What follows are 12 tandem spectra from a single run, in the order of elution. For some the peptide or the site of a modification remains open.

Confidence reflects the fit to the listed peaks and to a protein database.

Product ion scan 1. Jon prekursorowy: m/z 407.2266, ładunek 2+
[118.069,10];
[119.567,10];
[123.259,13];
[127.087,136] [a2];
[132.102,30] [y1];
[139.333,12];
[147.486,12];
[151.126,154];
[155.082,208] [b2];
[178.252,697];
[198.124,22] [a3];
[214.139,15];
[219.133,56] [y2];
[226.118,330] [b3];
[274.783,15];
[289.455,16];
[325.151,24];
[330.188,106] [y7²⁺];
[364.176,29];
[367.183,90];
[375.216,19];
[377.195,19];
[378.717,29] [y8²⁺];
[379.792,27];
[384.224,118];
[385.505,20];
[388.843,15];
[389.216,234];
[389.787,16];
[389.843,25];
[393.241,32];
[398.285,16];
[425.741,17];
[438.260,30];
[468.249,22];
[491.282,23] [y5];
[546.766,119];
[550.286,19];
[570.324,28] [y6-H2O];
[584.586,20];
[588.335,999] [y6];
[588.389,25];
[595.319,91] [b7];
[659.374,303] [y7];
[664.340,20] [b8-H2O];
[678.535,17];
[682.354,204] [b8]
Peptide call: GPAPKGSSL - almost certain
PTMs: none
Chemical formula: C35H60N10O12
Calculated monoisotopic mass: 812.4392 Da
Backbone bonds with an ion: 6 of 8

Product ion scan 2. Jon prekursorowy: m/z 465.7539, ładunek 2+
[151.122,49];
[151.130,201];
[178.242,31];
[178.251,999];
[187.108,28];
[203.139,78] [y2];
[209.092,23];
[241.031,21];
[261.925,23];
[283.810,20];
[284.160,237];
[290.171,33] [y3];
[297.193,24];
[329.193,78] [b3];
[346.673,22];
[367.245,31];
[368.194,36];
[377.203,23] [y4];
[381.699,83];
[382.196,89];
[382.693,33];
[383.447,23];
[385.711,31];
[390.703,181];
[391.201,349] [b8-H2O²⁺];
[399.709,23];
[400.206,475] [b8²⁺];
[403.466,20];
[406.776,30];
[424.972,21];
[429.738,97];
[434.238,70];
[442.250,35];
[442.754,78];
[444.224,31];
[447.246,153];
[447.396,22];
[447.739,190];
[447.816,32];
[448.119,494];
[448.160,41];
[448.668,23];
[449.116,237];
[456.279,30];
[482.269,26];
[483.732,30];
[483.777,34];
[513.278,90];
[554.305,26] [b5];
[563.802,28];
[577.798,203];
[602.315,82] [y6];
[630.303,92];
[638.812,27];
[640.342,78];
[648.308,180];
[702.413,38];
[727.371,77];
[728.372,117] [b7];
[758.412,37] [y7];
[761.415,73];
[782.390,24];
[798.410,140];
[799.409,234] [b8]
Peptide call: TARPQSSAL - almost certain
PTMs: none
Chemical formula: C38H67N13O14
Calculated monoisotopic mass: 929.4930 Da
Backbone bonds with an ion: 6 of 8
Probably co-isolated: APKANGTSAL (2+, m/z 465.26): b3 297.19, b5 482.27, b7 640.34, b8 727.37, y8 761.42, b9 798.41

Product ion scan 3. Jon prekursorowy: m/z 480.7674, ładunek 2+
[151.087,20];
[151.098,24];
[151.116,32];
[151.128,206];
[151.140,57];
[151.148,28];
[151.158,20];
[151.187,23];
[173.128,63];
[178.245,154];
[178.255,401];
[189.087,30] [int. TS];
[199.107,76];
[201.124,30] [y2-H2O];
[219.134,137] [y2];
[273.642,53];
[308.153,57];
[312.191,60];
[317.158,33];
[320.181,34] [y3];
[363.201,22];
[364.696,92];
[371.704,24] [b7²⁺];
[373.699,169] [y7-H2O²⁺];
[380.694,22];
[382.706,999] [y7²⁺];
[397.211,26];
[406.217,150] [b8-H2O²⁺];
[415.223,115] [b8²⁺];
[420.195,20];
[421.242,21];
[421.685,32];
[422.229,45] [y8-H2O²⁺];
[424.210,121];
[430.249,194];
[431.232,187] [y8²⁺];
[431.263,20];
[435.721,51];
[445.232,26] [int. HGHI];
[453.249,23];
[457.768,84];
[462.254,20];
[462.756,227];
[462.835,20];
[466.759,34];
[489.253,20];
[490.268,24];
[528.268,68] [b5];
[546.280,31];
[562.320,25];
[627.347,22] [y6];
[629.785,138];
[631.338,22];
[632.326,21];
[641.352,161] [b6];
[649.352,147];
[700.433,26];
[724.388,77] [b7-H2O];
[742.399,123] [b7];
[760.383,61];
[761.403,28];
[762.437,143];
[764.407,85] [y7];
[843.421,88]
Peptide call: VPHGHITSL - almost certain
PTMs: none
Chemical formula: C43H69N13O12
Calculated monoisotopic mass: 959.5189 Da
Backbone bonds with an ion: 7 of 8

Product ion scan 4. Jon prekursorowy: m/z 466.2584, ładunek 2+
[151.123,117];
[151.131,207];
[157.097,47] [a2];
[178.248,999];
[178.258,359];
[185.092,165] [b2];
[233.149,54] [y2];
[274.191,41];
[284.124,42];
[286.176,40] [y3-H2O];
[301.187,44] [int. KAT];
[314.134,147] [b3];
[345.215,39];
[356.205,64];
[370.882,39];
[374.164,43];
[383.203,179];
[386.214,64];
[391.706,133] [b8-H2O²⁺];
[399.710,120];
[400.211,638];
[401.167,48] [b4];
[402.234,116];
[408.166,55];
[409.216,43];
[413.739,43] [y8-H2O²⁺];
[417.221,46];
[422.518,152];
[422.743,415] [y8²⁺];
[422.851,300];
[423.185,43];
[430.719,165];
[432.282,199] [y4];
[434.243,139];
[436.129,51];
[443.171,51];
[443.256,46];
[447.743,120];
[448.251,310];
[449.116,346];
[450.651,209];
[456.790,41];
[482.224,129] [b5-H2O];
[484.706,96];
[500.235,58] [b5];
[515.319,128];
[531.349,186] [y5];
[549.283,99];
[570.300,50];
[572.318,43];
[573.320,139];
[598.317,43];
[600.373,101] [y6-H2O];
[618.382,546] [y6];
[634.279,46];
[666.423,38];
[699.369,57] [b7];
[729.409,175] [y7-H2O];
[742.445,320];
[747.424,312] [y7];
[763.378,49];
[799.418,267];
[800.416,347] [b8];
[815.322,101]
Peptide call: SPESVKATL - almost certain
PTMs: none
Chemical formula: C40H70N10O15
Calculated monoisotopic mass: 930.5022 Da
Backbone bonds with an ion: 7 of 8

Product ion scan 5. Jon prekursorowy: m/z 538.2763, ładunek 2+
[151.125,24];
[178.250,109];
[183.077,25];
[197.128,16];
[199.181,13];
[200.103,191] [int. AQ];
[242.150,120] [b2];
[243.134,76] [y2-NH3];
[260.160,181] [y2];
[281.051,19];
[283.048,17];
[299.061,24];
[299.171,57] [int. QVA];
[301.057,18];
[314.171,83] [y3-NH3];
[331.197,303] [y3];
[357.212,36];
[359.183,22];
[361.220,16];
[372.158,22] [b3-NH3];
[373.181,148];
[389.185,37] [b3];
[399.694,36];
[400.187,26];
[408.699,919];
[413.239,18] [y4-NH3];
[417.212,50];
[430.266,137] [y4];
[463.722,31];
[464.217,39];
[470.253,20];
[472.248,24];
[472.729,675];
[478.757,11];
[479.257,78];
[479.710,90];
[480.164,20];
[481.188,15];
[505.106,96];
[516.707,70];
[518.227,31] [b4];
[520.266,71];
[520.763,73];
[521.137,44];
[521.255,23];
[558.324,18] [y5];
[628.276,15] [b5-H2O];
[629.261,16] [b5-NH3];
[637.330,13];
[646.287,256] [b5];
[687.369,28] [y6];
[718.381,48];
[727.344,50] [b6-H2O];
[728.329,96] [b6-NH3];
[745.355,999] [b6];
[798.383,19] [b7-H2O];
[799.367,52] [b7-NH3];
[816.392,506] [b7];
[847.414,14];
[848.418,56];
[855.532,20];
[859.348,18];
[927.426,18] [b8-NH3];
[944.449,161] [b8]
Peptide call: QLM[Oxidation]EQVAQL - almost certain
PTMs: oxidation on M3
Chemical formula: C45H78N12O16S
Calculated monoisotopic mass: 1074.5379 Da
Backbone bonds with an ion: 7 of 8

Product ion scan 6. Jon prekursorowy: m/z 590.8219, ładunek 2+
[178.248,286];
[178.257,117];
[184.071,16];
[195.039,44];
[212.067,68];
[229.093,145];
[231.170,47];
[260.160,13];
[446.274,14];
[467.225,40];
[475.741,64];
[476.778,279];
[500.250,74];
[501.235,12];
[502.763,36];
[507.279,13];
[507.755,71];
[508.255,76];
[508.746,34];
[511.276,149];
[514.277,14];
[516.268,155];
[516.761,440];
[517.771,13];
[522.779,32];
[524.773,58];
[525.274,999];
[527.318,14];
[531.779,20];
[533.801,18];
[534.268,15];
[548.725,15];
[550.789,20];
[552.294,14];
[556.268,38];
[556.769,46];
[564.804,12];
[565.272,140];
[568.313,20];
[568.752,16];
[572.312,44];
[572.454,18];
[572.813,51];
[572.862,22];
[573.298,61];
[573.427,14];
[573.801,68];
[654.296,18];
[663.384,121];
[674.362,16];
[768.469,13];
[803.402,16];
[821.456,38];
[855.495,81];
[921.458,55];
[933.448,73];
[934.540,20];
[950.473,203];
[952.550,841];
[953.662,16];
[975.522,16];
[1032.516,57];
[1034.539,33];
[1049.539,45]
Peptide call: no reliable match

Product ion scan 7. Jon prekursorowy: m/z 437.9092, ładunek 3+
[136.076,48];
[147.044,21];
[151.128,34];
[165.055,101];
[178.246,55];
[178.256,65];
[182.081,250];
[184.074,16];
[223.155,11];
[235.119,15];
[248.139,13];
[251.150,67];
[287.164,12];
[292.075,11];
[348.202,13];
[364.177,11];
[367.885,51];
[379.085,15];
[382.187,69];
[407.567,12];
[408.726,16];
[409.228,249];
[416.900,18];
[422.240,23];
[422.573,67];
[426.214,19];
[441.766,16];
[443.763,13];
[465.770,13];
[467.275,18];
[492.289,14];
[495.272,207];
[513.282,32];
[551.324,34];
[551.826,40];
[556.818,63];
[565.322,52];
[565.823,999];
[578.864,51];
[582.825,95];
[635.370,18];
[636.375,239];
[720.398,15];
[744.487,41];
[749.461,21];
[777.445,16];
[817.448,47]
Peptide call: no peptide assigned

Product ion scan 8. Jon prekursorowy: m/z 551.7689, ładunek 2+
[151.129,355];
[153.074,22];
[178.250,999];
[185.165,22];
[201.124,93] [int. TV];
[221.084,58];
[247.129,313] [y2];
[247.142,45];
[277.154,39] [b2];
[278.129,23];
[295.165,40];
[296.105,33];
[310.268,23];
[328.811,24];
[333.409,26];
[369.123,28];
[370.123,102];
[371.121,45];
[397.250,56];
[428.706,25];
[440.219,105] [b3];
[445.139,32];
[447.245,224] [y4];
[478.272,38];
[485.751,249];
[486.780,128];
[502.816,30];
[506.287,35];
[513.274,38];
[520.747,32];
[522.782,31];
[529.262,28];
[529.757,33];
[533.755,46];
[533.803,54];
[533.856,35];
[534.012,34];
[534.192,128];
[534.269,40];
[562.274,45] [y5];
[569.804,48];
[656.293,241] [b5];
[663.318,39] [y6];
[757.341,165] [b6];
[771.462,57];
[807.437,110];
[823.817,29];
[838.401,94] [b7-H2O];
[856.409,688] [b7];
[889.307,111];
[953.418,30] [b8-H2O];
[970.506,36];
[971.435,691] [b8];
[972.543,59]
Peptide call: YLYTDTVDL - almost certain
PTMs: none
Chemical formula: C51H75N9O18
Calculated monoisotopic mass: 1101.5230 Da
Backbone bonds with an ion: 7 of 8

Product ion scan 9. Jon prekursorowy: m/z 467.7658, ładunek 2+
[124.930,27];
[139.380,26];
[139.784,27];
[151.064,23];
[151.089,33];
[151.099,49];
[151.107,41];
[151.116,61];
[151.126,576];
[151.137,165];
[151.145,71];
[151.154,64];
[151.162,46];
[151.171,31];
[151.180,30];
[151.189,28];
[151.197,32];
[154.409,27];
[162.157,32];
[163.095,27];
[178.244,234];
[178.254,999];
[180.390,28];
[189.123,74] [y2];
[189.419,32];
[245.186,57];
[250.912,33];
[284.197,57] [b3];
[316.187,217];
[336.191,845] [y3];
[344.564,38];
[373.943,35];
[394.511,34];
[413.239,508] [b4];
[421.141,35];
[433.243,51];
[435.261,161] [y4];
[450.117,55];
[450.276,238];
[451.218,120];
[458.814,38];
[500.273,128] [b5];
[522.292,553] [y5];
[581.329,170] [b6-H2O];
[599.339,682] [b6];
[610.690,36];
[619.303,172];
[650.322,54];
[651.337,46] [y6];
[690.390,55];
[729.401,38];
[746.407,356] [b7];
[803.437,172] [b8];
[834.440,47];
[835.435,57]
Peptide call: ALVESVFGL - almost certain
PTMs: none
Chemical formula: C44H71N9O13
Calculated monoisotopic mass: 933.5171 Da
Backbone bonds with an ion: 6 of 8

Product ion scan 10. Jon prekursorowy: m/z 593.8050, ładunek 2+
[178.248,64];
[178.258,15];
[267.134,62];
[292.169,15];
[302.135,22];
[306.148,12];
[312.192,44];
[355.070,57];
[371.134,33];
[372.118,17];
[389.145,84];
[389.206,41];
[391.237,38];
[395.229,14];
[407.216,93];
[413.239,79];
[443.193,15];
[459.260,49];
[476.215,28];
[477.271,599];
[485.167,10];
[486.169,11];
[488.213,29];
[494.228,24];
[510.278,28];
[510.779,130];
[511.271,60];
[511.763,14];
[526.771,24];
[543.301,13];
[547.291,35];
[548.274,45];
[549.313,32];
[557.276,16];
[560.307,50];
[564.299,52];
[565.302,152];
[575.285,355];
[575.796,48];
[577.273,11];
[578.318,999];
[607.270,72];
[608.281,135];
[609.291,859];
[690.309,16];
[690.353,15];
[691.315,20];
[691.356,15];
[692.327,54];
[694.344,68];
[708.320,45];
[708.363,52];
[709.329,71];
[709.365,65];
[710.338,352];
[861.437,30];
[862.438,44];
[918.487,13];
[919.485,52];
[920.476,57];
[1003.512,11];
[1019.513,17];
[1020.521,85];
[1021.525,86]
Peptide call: unidentified

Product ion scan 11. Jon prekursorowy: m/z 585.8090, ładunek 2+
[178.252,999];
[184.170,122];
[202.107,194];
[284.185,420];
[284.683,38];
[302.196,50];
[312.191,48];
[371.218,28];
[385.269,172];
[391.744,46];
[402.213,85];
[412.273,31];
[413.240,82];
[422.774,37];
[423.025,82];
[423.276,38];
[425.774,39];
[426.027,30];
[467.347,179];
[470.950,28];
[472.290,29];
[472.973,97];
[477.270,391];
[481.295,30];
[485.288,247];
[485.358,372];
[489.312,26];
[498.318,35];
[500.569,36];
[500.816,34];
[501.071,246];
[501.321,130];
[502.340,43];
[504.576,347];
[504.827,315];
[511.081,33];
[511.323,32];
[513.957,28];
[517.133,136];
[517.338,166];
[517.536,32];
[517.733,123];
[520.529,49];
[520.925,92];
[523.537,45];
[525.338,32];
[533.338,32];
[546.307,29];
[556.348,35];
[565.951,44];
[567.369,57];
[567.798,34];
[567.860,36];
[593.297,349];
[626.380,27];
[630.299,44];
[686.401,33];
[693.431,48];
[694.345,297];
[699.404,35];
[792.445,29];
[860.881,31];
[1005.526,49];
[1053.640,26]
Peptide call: unknown

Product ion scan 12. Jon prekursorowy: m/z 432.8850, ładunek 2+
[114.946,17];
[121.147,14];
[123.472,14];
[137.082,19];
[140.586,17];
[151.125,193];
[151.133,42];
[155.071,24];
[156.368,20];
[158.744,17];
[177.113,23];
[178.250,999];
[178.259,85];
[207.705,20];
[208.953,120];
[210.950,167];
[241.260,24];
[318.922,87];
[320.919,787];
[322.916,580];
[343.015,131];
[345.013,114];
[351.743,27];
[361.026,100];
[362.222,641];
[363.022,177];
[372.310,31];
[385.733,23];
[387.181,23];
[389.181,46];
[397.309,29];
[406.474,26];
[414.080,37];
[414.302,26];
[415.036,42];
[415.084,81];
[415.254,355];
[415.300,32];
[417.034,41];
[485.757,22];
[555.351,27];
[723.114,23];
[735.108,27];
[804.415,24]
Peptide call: no peptide assigned

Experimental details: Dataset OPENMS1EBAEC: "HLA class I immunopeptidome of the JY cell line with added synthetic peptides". organism=Homo sapiens. Recorded for this sample: strain: JY cell line. Enzyme field: none; sample not digested. The fragmentation method was CID.